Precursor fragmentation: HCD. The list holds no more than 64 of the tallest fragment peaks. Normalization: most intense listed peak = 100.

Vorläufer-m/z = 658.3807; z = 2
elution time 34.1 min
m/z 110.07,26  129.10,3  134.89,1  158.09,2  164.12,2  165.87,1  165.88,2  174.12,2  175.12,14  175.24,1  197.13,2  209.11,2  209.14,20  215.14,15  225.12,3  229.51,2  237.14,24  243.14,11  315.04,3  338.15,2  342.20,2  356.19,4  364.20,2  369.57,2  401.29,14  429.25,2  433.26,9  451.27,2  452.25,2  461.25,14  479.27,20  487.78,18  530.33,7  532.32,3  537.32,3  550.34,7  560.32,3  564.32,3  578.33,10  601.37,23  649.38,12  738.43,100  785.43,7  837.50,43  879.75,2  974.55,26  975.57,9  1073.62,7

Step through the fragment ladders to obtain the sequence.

In neutral form, the 2+ precursor at m/z 658.3807 has a mass of 1314.747 Da.

y series | from C-terminus | start H2O + H+ (19.018):
y1 175.12: +156.10 = R
y3 401.29: +226.17 = perhaps L/I + L/I
y4 530.33: +129.04 = E
y5 601.37: +71.04 = A
y6 738.43: +137.06 = H
y7 837.50: +99.07 = V
y8 974.55: +137.05 = H
y9 1073.62: +99.07 = V
From: last y ion; to: whole peptide (MH+); difference: 242.13 = perhaps E + L/I, or K + N (order unknown)

Take a proton (1.007) as the start and read the b series from the N-terminus:
b2 243.14: +242.13 = perhaps E + L/I, or K + N (order unknown)
b3 342.20: +99.06 = V
b4 479.27: +137.07 = H
b5 578.33: +99.06 = V

Combined: (242.13 Da)VHVHAE(226.17 Da)R. These steps give only the mass of each gap.

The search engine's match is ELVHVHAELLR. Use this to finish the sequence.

The gap of 242.13 is EL, calculated 242.127.
The gap of 226.17 is LL, calculated 226.168.
Total: 1314.741 Da calculated, 1314.747 Da from the precursor.

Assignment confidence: near certain, 99%
Peak labels: 175.12 y1, 401.29 y3, 530.33 y4, 601.37 y5, 738.43 y6, 837.50 y7, 974.55 y8, 487.78 y8^2, 1073.62 y9, 537.32 y9^2, 243.14 b2, 342.20 b3, 479.27 b4, 578.33 b5, 158.09 y1-NH3, 225.12 b2-H2O, 461.25 b4-H2O, 560.32 b5-H2O, 215.14 a2, 451.27 a4, 550.34 a5, 649.38 precursor-H2O^2, 209.11 int HA, 209.14 int VH-CO, 237.14 int VH, 338.15 int HAE, 110.07 Imm-H